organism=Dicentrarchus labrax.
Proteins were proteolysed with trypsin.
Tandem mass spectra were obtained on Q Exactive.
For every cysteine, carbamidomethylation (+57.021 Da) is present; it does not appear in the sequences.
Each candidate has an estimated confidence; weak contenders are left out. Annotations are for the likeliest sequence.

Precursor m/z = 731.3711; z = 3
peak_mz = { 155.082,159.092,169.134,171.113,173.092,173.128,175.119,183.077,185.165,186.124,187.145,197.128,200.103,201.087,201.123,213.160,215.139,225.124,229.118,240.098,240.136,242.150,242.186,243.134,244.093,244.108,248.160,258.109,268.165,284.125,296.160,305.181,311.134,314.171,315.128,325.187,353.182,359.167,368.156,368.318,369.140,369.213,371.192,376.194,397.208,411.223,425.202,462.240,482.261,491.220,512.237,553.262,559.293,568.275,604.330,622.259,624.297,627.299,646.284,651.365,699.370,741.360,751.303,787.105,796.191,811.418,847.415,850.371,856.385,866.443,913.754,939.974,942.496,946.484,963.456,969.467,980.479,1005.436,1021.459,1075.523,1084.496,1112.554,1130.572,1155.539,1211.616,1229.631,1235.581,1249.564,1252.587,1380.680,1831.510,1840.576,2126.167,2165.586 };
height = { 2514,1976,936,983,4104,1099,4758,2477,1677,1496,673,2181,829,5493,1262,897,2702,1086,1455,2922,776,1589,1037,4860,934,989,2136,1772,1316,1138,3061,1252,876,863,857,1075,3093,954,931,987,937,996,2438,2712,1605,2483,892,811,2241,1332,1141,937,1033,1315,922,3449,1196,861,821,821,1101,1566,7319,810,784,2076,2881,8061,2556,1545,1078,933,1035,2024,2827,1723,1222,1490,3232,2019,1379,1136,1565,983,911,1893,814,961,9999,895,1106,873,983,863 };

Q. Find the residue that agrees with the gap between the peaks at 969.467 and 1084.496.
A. Measured gap 115.029 versus residue mass 115.027: a match to aspartate (D).

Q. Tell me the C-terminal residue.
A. K, that is, lysine.

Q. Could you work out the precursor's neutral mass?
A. The m/z less the proton mass (1.00728), all multiplied by 3, is 2191.091 Da.

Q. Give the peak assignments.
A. 173.092 a2, 183.077 b2-H2O, 201.087 b2, 242.150 AGL internal, 248.160 y2, 284.125 PAD internal, 296.160 b3-H2O, 314.171 b3, 353.182 LEQ-H2O internal, 371.192 LEQ internal, 397.208 PADI internal, 411.223 y3, 425.202 b4-H2O, 462.240 b9-NH3++, 482.261 y4, 512.237 PADID internal, 553.262 b5-H2O, 624.297 b6-H2O, 741.360 y6, 811.418 y15++, 847.415 b16-NH3++, 856.385 y7, 866.443 y16-H2O++, 939.974 y17++, 969.467 y8, 1084.496 y9, 1155.539 y10, 1252.587 y11, 1380.680 y12

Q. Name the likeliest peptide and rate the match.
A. EALEQAGLKPADIDCVAYTK
Chance of being right: 0.99

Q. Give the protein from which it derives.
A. protein-tyrosine-phosphatase (ptprz1b, A0A8C4GQV8), residues 84 to 103 (other genes whose proteins hold it: 5).

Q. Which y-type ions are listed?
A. y2, y3, y4, y6, y7, y8, y9, y10, y11, y12, y15 and y17.